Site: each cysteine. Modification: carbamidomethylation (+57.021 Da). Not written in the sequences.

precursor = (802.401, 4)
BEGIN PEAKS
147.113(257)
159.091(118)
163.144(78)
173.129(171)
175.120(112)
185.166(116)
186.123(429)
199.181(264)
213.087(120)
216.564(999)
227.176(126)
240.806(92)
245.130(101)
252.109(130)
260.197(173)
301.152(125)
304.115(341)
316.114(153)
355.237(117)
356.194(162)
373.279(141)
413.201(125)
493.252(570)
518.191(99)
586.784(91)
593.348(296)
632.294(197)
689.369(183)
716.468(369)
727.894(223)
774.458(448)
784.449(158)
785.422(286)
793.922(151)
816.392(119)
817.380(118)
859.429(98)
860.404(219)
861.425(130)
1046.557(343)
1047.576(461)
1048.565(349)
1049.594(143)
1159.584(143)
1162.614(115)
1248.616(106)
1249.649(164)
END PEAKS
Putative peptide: GKDEAMAIGGHWSPSLDGPDPEKDPFVLIK
Est. probability: 90%
Next best: none in contention
Calculated mass: 3205.5754 Da | Matched intensity: 29% | Cleavages seen: 10 of 29 | Organism: Bos taurus | Order not fixed by the main ion series: G1-K2, E4-I8, G9-L16, G18-D20, P21-D24, P25-V27
Peak assignments: 186.123 = b2 | 716.468 = y6 | 593.348 = y10(2+) | 785.422 = y14(2+) | 147.113 = y1 | 727.894 = y13(2+) | 260.197 = y2 | 316.114 = internal DEA | 373.279 = y3 | 252.109 = internal GGH | 301.152 = b3 | 413.201 = internal PSLD | 816.392 = b8 | 159.091 = imm(W)

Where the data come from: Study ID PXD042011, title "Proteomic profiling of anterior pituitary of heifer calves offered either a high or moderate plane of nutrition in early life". The sample analysed here came from Bos taurus. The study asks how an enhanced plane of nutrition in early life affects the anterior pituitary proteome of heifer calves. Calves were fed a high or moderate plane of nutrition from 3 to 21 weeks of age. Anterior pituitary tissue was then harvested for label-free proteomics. Enzymatic digestion was performed using trypsin. Acquired on Q Exactive HF with HCD.